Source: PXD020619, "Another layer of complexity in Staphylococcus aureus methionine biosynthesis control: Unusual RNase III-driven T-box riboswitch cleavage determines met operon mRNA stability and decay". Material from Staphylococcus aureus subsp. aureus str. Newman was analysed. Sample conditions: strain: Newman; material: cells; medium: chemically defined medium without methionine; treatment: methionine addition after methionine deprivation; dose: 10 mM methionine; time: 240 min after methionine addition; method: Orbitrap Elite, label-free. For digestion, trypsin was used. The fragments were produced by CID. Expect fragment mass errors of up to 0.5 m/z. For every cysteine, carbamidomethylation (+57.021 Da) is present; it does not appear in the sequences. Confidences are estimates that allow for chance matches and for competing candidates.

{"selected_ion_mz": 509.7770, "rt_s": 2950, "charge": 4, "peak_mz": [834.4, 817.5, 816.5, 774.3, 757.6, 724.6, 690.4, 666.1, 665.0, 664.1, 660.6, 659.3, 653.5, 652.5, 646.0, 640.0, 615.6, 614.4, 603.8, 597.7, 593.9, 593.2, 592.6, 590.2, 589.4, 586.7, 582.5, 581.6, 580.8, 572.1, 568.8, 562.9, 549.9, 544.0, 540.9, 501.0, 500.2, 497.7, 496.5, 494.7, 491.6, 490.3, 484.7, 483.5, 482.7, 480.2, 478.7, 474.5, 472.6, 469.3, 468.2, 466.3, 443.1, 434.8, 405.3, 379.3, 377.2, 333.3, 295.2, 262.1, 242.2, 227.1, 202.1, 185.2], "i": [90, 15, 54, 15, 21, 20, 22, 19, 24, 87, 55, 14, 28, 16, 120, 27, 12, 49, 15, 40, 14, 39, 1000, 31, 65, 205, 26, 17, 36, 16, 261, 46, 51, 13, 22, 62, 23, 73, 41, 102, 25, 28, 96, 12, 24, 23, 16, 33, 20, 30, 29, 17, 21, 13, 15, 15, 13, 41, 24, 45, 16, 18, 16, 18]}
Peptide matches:
* TCAGTNTHLHLIKPLGFR	0.99
Monoisotopic mass: 2035.0785 Da
Backbone bonds with an ion: 6 of 17
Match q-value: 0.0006
Protein's organism: Staphylococcus aureus
Stretches of unproven order: G4-L9, H10-I12, P14-R18
Matched peaks:
592.6  y16+++
568.8  y15+++
586.7  y16-H2O+++ or y16-NH3+++
646.0  y17+++
589.4  y5+
660.6  b12++
262.1  b2+
333.3  b3+
590.2  y5+ 13C
540.9  y9++
724.6  b13++